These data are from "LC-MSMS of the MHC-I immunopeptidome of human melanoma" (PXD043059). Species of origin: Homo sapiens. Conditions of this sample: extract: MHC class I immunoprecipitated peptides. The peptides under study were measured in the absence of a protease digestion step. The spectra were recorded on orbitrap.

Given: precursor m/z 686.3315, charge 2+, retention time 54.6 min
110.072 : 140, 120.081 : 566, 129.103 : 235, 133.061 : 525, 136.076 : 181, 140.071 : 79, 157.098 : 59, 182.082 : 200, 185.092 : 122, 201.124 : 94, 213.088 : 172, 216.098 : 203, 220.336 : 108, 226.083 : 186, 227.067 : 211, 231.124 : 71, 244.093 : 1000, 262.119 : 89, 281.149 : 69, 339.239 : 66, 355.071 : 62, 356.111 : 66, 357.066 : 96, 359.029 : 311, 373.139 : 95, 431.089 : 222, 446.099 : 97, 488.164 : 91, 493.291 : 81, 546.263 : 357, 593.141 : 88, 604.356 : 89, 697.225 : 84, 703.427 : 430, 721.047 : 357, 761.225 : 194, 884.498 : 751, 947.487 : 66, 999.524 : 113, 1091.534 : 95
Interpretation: DQEDPLKHAGVY
Estimated confidence: firm, 99%
Runners-up: none found
Modifications: none
Monoisotopic mass: 1370.6466 Da
Precursor error: +1.3 ppm
Intensity explained: 54%
Bond coverage: 6 of 11
Protein match: KAT8 regulatory NSL complex subunit 2 (KANSL2, Q9H9L4)
Taxon: Homo sapiens
Stretches of unproven order: D1-Q2, P5-K7, H8-G10
Peak labels:
- 110.072: imm. H
- 129.103: int. GV-CO
- 136.076: imm. Y
- 157.098: int. GV
- 182.082: y1
- 185.092: int. DP-CO
- 213.088: int. DP
- 216.098: a2
- 226.083: b2-H2O
- 227.067: b2-NH3
- 244.093: b2
- 281.149: y2
- 339.239: int. PLK
- 356.111: b3-NH3
- 373.139: b3
- 488.164: b4
- 546.263: y5
- 604.356: int. PLKHAG
- 884.498: y8
- 999.524: y9